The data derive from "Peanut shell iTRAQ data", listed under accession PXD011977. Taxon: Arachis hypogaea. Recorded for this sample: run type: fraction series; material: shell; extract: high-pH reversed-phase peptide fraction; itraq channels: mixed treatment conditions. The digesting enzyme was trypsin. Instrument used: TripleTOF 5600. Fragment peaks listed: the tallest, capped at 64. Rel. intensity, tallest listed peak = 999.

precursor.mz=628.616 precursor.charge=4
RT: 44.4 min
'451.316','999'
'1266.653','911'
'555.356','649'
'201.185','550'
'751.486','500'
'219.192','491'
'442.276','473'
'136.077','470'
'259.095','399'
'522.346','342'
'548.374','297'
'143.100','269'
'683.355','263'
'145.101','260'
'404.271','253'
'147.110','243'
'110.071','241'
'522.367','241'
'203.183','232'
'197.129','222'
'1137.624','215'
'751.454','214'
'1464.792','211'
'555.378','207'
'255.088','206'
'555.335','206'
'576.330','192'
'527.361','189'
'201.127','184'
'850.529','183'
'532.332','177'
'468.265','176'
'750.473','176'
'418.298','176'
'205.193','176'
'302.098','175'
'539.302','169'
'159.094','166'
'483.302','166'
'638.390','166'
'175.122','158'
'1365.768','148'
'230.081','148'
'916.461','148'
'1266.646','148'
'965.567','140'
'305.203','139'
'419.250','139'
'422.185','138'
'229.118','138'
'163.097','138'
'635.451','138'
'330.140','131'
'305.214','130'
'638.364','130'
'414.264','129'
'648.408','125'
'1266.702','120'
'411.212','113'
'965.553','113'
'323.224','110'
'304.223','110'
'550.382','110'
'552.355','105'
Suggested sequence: [iTRAQ8plex]-HLPVVDN[Deamidated]GEVVAILDIAK[iTRAQ8plex]
Confidence in the match: probable
Chemical formula: C100[13C]14H191N27[15N]2O33
Theoretical neutral mass: 2510.4569 Da
Matched intensity: 37%
Bond coverage: 12 of 17
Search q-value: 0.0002
Observed mass: 2510.435 Da
Order not fixed by the main ion series: P3-V4, N7-G8, A12-L14
Ion assignments: 451.32 y1 | 1266.65 b9 | 555.36 b2 | 751.49 b4 | 442.28 b1 | 522.35 y2 | 110.07 immonium H | 1137.62 b8 | 1464.79 b11 | 527.36 a2 | 850.53 b5 | 750.47 y4 | 302.10 internal-N[Deamidated]GE | 965.57 b6 | 635.45 y3 | 305.21 tag ion